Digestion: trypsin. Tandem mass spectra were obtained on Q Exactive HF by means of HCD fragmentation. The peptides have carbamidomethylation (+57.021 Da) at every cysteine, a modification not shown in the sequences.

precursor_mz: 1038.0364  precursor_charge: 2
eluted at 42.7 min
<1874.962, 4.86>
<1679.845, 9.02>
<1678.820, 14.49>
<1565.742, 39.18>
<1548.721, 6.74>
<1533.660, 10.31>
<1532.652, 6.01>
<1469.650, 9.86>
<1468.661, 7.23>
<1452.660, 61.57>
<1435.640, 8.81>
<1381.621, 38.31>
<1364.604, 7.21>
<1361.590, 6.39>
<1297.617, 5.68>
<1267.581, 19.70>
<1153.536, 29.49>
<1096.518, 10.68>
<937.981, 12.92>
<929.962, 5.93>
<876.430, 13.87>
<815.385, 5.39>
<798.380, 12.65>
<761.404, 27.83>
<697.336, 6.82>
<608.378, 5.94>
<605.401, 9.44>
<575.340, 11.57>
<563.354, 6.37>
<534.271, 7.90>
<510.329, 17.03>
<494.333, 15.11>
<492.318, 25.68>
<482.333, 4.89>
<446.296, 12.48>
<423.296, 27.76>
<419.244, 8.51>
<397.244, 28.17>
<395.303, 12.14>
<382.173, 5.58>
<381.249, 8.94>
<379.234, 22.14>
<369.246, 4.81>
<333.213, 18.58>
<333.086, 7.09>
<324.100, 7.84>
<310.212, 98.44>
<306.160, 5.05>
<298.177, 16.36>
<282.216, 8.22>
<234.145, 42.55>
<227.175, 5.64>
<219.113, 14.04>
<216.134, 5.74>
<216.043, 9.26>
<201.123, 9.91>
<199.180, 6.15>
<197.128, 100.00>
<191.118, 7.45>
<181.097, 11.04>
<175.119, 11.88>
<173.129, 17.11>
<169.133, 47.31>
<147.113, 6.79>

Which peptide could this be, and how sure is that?
  SIPVIIANNGGYDGEELVSK 99%

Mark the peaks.
197.128 internal PV | 310.212 internal IPV | 1452.660 y14 | 169.133 internal PV-CO | 234.145 y2 | 1565.742 y15 | 1381.621 y13 | 1153.536 y11 | 397.244 b4 | 761.404 y7 | 423.296 internal IPVI | 492.318 b5-H2O | 379.234 b4-H2O | 1267.581 y12 | 333.213 y3 | 173.129 a2 | 510.329 b5 | 298.177 b3 | 494.333 internal PVIIA | 1678.820 y16 | 876.430 y8 | 937.981 y18^2 | 446.296 y4 | 575.340 y5 | 1096.518 y10 | 201.123 b2 | 605.401 b6-H2O | 1435.640 y14-NH3 | 1364.604 y13-NH3 | 147.113 y1 | 1548.721 y15-NH3 | 199.180 internal II-CO | 608.378 internal PVIIAN | 216.134 y2-H2O | 227.175 internal II | 482.333 a5 | 1874.962 y18
Likely co-fragmented peptide: FAYCGDSM(ox)NNVTYDLMR, 2+, precursor 1036.93. Ions: 175.119 y1 | 219.113 b2 | 306.160 y2 | 382.173 b3 | 419.244 y3 | 534.271 y4 | 697.336 y5 | 798.380 y6